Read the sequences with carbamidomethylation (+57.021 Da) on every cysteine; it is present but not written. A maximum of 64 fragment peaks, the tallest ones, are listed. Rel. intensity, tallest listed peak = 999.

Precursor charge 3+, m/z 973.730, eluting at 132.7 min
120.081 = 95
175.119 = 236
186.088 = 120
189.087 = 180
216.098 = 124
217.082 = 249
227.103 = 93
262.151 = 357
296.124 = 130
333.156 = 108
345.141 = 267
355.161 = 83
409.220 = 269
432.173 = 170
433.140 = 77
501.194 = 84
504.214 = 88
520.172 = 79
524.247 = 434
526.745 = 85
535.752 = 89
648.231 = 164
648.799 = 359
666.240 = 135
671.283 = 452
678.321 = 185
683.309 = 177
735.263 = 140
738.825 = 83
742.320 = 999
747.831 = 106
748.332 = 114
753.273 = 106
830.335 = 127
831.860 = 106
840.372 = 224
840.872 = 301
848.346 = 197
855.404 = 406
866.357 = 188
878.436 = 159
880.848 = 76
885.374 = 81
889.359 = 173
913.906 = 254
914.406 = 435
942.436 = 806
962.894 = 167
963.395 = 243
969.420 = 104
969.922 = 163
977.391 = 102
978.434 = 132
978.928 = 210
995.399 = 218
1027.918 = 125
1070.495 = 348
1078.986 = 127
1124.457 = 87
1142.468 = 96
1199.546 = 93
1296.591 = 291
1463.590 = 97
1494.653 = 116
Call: SEQSSM[Oxidation]SIEFGQES[Phospho]PEQSLAM[Oxidation]DFSR
Confidence: near certain
Mods: oxidation on M6, phosphorylation on S14 and oxidation on M21
Elemental formula: C116H180N31O51PS2
Backbone bonds with an ion: 20 of 24
Precursor neutral mass: 2918.168 Da
Peak annotations: {"120.081": "imm F", "175.119": "y1", "186.088": "internal GQ", "189.087": "a2", "216.098": "internal QS", "217.082": "b2", "227.103": "internal PE", "262.151": "y2", "333.156": "internal FGQ", "345.141": "b3", "355.161": "internal PEQ", "409.220": "y3", "432.173": "b4", "501.194": "b5-H2O", "524.247": "y4", "526.745": "y9-H2O 2+", "535.752": "y9 2+", "648.231": "b6-H2O", "648.799": "y11 2+", "666.240": "b6", "671.283": "y5", "678.321": "y6-CH4SO", "683.309": "y12-H3PO4 2+", "735.263": "b7-H2O", "742.320": "y6", "747.831": "y13-H3PO4 2+", "748.332": "y13-H3PO4 2+ 13C", "753.273": "b7", "840.372": "y15-H3PO4 2+", "840.872": "y15-H3PO4 2+ 13C", "848.346": "b8-H2O", "855.404": "y7", "866.357": "b8", "878.436": "y8-CH4SO", "880.848": "y15-NH3 2+", "889.359": "y15 2+", "913.906": "y16-H3PO4 2+", "914.406": "y16-H3PO4 2+ 13C", "942.436": "y8", "962.894": "y16 2+", "963.395": "y16 2+ 13C", "977.391": "b9-H2O", "978.434": "y17-H3PO4 2+", "978.928": "y17-H3PO4 2+ 13C", "995.399": "b9", "1070.495": "y9", "1124.457": "b10-H2O", "1142.468": "b10", "1199.546": "y10", "1296.591": "y11", "1463.590": "y12", "1494.653": "y13-H3PO4"}

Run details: This sample is of Homo sapiens origin. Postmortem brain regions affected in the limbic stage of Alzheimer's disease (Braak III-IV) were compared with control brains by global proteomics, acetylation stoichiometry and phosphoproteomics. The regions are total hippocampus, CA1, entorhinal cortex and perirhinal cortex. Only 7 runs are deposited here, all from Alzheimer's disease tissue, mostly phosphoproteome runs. Digestion enzyme: trypsin. Fragment spectra were generated by HCD and measured on Q Exactive HF.